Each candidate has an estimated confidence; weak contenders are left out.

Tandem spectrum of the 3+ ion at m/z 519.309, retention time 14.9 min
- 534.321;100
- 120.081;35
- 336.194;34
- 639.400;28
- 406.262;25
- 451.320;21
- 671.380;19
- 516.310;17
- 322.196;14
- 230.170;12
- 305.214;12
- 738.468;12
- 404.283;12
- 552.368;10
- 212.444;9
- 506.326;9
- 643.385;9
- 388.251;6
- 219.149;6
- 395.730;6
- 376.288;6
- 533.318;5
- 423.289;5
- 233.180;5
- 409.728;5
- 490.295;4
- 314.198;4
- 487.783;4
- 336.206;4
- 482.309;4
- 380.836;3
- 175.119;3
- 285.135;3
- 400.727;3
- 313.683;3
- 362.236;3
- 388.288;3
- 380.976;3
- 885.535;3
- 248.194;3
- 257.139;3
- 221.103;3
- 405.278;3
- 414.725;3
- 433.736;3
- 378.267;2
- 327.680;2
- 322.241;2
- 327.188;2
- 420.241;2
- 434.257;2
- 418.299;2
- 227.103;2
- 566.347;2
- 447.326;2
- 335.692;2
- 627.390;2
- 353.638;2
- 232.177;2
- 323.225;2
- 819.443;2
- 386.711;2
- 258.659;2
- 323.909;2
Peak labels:
  451.32 y1
  552.37 y2
  639.40 y3
  738.47 y4
  885.54 y5
  406.26 b1
  534.32 b2
  671.38 b3
  336.19 b3²⁺
  409.73 b4²⁺
  516.31 b2-H2O
  327.19 b3-H2O²⁺
  327.68 b3-NH3²⁺
  378.27 a1
  506.33 a2
  643.39 a3
  257.14 int. HF-CO
  285.14 int. HF
  120.08 imm. F
  305.21 cleaved tag
Candidate peptides:
1) (+304.21)-TQHFVSTK(+304.21), probability 99%
Mods: a TMTpro tag on the N-terminus and a TMTpro tag on K8
Molecular formula: C58[13C]14H116N14[15N]4O19
Cleavages seen: 7 of 7
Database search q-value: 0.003
Source protein: Tissue alpha-L-fucosidase (Fuca1, P17164)
Protein positions: 199-206
Residues whose order the peaks leave open: none

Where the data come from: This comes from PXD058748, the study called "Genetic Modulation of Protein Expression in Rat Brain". Species sampled: Rattus norvegicus. Digested with trypsin. The peptide ions were fragmented by HCD; the mass spectrometer was Orbitrap Fusion.